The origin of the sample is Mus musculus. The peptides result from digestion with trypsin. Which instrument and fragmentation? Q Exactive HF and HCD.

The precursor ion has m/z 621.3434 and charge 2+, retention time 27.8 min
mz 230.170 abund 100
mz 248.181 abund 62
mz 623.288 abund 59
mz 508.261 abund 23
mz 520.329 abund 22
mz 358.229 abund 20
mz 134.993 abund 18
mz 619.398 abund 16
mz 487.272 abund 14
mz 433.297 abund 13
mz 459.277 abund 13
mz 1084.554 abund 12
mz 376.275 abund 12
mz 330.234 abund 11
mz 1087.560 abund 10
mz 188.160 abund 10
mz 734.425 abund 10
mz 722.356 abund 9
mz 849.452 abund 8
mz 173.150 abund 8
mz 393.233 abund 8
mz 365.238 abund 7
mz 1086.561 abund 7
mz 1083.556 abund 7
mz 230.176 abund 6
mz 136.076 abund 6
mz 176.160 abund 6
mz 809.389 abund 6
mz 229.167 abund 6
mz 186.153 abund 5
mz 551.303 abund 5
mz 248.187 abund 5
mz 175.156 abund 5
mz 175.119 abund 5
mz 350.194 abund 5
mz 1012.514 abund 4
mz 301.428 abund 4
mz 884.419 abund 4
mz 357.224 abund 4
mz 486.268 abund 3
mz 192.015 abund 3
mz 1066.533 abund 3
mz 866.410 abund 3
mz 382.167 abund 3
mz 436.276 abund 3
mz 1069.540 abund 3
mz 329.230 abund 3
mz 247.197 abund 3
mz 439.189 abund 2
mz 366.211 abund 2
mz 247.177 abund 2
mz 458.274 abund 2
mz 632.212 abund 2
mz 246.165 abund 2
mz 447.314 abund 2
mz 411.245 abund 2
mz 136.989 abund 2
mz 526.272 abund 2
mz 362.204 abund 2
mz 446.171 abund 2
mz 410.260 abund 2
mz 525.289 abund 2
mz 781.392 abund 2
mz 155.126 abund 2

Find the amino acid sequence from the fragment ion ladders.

The precursor has m/z 621.3434 and charge 2+, which gives a neutral mass of 1240.672 Da.

From a start of water plus a proton (19.018), the y ions read from the C-terminal end:
y1 376.275: +357.257 = K(+229.16)
y2 433.297: +57.022 = G
y3 520.329: +87.032 = S
y4 619.398: +99.069 = V
y5 734.425: +115.027 = D
y6 849.452: +115.027 = D
What is left from the last y ion to MH+: 392.23 = Y with the terminal +229.16

b fragments, read from the N-terminus, starting with one proton (1.007):
b1 393.233: +392.226 = Y with the terminal +229.16
b2 508.261: +115.028 = D
b3 623.288: +115.027 = D
b4 722.356: +99.068 = V
b5 809.389: +87.033 = S
b6 866.410: +57.021 = G
Taking water and the last b ion from MH+ leaves 357.26 = K(+229.16)

Match = (tmt)-YDDVSGK(tmt), mass (calc.) = 1240.671 Da.

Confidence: 99%
Interpreted peaks:
Y immonium: 136.076
tag ion: 230.170
a1: 365.238
y1: 376.275
b1: 393.233
y2: 433.297
b2: 508.261
y3: 520.329
y4: 619.398
b3: 623.288
b4: 722.356
y5: 734.425
a5: 781.392
b5: 809.389
y6: 849.452
b6: 866.410